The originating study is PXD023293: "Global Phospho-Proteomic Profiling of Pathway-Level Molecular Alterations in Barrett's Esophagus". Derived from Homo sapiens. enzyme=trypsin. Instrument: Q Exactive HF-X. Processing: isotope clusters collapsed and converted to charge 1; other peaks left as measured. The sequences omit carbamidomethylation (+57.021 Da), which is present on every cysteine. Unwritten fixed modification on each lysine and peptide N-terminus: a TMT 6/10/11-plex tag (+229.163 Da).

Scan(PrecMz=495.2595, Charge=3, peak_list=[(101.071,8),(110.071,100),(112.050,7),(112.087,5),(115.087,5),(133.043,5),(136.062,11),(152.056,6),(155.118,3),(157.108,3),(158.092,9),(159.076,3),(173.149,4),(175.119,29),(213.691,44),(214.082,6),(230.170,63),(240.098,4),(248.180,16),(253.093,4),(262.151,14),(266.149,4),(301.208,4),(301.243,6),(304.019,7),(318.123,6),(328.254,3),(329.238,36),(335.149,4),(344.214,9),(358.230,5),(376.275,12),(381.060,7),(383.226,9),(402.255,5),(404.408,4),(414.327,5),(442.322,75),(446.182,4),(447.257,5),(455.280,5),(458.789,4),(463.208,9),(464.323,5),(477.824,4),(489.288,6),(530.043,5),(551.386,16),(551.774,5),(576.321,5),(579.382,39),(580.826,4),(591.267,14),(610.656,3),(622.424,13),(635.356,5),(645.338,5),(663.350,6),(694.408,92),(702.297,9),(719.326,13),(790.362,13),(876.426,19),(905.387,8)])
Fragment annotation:
- 110.07: imm(H)
- 694.41: b4
- 442.32: b2
- 230.17: intact tag
- 579.38: b3
- 329.24: b1
- 175.12: y1
- 551.39: a3
- 591.27: y4
- 719.33: y5
- 790.36: y6
- 463.21: y3
- 702.30: y5-NH3
- 158.09: y1-NH3
- 383.23: b5++
- 905.39: y7
- 101.07: imm(Q)
- 301.24: a1
- 318.12: y2-NH3
- 414.33: a2
- 447.26: b6++
- 112.09: imm(R-NH3)
- 133.04: imm(C(cam))
- 335.15: y2
- 446.18: y3-NH3
- 253.09: internal HD
- 157.11: y1-H2O
Hits:
1. VLHDAQQQCR (confident)
Modifications: only the fixed ones | Molecular formula: C58[13C]4H103N20[15N]O19S | Matched intensity: 68% | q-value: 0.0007 | From protein: 2-hydroxyacyl-CoA lyase 2 (ILVBL, A1L0T0) | Organism: Homo sapiens | Order taken from the database: none